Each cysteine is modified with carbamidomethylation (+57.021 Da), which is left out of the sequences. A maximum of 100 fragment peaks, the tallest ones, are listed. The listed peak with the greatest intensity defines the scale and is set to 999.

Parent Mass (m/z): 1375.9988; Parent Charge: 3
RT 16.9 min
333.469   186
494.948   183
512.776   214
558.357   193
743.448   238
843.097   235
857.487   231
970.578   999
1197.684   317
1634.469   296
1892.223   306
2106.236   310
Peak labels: 558.357 -> y5 | 743.448 -> y7 | 857.487 -> y8 | 970.578 -> y9 | 1197.684 -> y11
Best hit: DGTSGASGATGSNGQTYSQNAIQYLQDQQNILNNAANLLK 0.60
Measured neutral mass: 4124.975 Da

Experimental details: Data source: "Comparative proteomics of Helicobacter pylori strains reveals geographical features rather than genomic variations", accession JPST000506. Sample details: organism: Helicobacter pylori. Protein digestion was performed with trypsin.